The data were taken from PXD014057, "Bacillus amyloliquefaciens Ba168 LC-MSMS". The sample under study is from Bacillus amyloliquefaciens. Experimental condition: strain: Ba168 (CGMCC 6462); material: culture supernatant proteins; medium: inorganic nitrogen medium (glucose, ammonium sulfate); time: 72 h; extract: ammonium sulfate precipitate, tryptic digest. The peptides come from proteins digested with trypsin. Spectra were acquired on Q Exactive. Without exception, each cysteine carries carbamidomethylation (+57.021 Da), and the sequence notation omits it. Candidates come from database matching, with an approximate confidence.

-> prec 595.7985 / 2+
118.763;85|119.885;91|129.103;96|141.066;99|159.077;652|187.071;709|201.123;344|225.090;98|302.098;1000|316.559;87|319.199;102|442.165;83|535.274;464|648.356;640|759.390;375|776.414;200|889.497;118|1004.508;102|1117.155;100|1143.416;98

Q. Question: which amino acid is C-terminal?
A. The residue is lysine (K).

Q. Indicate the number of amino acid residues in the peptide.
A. The peptide is 11 residues long.

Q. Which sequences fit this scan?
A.
  DADLQLSETAK - high

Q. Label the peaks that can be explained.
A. y3 319.199 | y5 535.274 | y6 648.356 | y7 776.414 | y8 889.497 | b2 187.071 | b3 302.098 | y1-H2O 129.103 | y2-NH3 201.123 | y7-NH3 759.390 | a2 159.077

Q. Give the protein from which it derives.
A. Glutamine synthetase (glnA, A0AAP3YGI1), residues 262 to 272 (not unique: other genes encoding it, 1).

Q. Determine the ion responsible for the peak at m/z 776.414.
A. What appears at m/z 776.414 is y7, namely the last 7 residues (QLSETAK), charge 1+.

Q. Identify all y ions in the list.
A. y3, y5, y6, y7 and y8.